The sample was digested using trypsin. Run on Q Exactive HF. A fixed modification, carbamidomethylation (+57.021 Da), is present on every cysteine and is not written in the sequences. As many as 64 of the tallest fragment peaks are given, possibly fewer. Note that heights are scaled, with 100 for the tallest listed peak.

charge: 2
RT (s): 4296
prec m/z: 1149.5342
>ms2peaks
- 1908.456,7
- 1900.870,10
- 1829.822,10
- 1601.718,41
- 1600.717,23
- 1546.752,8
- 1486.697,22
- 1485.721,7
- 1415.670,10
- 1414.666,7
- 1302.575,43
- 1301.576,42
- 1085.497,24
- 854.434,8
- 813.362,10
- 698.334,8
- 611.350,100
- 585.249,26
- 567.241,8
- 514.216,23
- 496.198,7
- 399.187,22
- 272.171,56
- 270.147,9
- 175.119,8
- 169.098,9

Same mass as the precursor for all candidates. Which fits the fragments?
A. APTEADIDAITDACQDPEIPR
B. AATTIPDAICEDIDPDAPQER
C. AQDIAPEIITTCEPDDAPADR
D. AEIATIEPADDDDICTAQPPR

(A)
Matched b and y fragment ions: 15 for A, 2 for B, 1 for C and 2 for D.

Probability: 98%
Marked peaks:
* 169.10 = b2
* 175.12 = y1
* 270.15 = b3
* 272.17 = y2
* 399.19 = b4
* 514.22 = int(PTEAD)
* 567.24 = b6-H2O
* 585.25 = b6
* 611.35 = y5
* 698.33 = b7
* 813.36 = b8
* 854.43 = y7
* 1085.50 = y9
* 1301.58 = y11
* 1302.58 = y11 isotope
* 1414.67 = y12
* 1415.67 = y12 isotope
* 1485.72 = y13
* 1600.72 = y14
* 1601.72 = y14 isotope